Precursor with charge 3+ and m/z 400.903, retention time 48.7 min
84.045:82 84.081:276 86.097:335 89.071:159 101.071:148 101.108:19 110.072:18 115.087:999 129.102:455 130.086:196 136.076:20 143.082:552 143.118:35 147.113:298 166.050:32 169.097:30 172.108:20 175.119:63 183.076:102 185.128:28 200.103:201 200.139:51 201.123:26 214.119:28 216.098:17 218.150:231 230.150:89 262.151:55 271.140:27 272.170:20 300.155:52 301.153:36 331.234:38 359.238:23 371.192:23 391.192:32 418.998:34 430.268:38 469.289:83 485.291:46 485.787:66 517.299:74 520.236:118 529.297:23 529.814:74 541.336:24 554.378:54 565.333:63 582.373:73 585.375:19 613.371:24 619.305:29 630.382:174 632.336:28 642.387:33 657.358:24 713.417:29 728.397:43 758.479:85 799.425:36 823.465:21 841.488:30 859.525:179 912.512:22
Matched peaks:
147.113: y1 +K
218.150: y2 +A
331.234: y3 +L
517.299: y5 +DA
630.382: y6 +L
758.479: y7 +K
859.525: y8 +T
430.268: y8 2+
529.814: y10 2+ +AQ
565.333: y11 2+ +A
143.082: b2 +AA
214.119: b3 +A
799.425: b8
129.102: y1-H2O
130.086: y1-NH3
200.139: y2-H2O
201.123: y2-NH3
485.291: y9-H2O 2+
485.787: y9-NH3 2+
115.087: a2
172.108: internal AQ-CO
185.128: internal AL
200.103: internal AQ
230.150: internal TK
271.140: internal AAQ
300.155: internal LDA
301.153: internal AQT
371.192: internal DALA
84.045: immonium Q-NH3
84.081: immonium K-NH3
86.097: immonium L/I
101.071: immonium Q
101.108: immonium K
Candidates, best first:
#1 AAAQTKLDALAK - very high
Calculated mass: 1199.6874 Da
Intensity explained: 79%
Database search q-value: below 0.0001
From protein: Mitochondrial RNA binding complex 1 subunit (LtaPh_3327400, A0A640KWS6)
Residues: 253-264
Taxon: Leishmania tarentolae
Measured neutral mass: 1199.687 Da
Residues whose order the peaks leave open: none

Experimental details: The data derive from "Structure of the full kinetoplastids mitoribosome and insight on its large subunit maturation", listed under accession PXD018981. The study's record names Leishmania tarentolae and Trypanosoma cruzi cruzi. Enzyme used for proteolysis: trypsin. The spectra were recorded on Q Exactive.